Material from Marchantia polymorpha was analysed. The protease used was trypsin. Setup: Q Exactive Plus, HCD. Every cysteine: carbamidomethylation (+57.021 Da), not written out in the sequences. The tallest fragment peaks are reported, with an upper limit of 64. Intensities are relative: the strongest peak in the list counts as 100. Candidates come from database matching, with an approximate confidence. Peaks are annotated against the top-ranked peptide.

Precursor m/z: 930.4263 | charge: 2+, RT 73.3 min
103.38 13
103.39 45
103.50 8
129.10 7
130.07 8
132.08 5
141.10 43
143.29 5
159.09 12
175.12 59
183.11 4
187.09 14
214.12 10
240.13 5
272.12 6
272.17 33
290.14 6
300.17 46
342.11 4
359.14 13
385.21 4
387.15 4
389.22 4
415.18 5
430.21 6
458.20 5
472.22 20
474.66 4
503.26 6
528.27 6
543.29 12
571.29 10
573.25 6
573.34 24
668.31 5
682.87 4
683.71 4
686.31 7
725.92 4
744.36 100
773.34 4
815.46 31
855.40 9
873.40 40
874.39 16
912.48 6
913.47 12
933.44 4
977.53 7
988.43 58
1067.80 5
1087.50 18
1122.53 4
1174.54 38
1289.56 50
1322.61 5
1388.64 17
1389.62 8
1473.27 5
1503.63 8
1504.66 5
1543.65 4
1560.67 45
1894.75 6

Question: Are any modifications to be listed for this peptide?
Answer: No modification to report.

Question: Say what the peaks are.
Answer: 175.12 -> y1 +R; 290.14 -> y2 +D; 389.22 -> y3 +V; 503.26 -> y4 +N; 744.36 -> y7 +PGS; 873.40 -> y8 +E; 988.43 -> y9 +D; 1087.50 -> y10 +V; 1174.54 -> y11 +S; 1289.56 -> y12 +D; 1388.64 -> y13 +V; 1560.67 -> y15 +GD; 300.17 -> b2 +LW; 472.22 -> b4 +GD; 571.29 -> b5 +V; 686.31 -> b6 +D; 773.34 -> b7 +S; 855.40 -> y8-H2O; 1543.65 -> y15-NH3; 668.31 -> b6-H2O; 272.17 -> a2; 543.29 -> a5; 214.12 -> internal NV; 272.12 -> internal GDV; 359.14 -> internal WGD; 387.15 -> internal GDVD; 458.20 -> internal WGDV; 159.09 -> W immonium

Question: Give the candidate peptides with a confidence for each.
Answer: LWGDVDSVDEPGSNVDR, probability 99%

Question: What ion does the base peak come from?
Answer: The m/z 744.36 peak is y7, meaning the last 7 residues (PGSNVDR), charge 1+.

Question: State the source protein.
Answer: Nuclear pore complex protein Nup85 (Mp_1g11600, A0AAF6AP24), residues 695 to 711 (other genes whose proteins hold it: 1).

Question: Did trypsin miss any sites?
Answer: No missed sites.

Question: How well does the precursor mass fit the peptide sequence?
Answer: +2.5 ppm, based on a calculated m/z of 930.4239.